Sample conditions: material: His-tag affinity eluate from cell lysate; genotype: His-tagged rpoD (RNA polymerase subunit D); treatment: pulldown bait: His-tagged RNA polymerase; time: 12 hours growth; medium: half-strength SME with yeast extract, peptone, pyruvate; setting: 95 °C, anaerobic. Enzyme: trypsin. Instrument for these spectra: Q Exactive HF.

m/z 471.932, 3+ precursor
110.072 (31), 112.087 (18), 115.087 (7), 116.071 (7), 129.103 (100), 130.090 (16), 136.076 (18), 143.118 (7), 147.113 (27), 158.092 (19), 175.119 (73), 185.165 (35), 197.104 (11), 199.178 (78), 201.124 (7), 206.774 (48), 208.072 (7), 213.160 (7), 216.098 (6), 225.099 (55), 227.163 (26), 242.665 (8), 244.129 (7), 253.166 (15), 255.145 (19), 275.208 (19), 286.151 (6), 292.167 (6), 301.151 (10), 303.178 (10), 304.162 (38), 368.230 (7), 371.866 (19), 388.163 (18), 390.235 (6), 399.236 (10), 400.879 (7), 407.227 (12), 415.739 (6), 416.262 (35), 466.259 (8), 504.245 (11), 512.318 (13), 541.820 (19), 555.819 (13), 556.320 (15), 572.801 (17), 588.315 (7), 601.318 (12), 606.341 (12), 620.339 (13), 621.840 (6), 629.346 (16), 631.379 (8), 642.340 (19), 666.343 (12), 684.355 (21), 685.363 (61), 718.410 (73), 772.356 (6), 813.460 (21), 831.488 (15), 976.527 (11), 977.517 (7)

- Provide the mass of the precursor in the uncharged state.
  1412.774 Da; that is (m/z − 1.00728) times 3.

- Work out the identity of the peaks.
  immonium R-NH3 112.087, y1-NH3 158.092, y1 175.119, b2-NH3 253.166, y2-H2O 286.151, y2 304.162, b3 399.236, parent-NH3^3 466.259, y4 504.245, b4 512.318, b9^2 555.819, b9^2 13C 556.320, y9^2 572.801, b10^2 620.339, y10-NH3^2 642.340, y6-NH3 772.356

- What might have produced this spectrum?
  IREIIREAEER
Assignment confidence: 0.99